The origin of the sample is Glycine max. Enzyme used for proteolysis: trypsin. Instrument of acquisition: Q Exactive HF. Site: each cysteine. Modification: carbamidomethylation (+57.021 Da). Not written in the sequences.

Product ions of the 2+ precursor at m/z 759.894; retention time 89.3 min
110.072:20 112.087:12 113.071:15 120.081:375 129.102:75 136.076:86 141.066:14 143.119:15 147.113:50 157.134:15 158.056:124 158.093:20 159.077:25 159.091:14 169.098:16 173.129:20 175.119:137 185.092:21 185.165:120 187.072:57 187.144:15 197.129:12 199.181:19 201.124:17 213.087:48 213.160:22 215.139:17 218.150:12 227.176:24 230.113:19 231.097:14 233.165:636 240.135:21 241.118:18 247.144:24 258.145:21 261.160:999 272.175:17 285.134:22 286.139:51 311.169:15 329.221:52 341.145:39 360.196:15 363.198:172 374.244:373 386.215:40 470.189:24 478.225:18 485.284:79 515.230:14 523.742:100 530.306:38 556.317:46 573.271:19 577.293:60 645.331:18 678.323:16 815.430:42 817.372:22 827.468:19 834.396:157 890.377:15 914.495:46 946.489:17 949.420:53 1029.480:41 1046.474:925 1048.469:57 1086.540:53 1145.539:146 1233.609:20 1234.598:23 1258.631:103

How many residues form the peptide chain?
Residue count: 13.

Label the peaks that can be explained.
112.09,R-NH3 immonium
120.08,F immonium
158.09,y1-NH3
175.12,y1
185.09,internal PD-CO
185.17,internal IV-CO
197.13,internal VP
199.18,internal II-CO
213.09,internal PD
213.16,internal IV
227.18,internal II
233.17,a2
261.16,b2
341.15,internal PDQ
363.20,y3
374.24,b3
470.19,internal PDQE
478.23,y4
515.23,y9-NH3²⁺
523.74,y9²⁺
573.27,y10²⁺
577.29,y5
817.37,y7-NH3
834.40,y7
949.42,y8
1046.47,y9
1145.54,y10
1258.63,y11

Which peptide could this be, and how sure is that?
{"FIIVPDQEVDTSR": "near certain"}

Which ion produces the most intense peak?
The ion observed at m/z 261.160 is b2. It represents the first 2 residues (FI), charge 1+.

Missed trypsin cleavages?
No, none.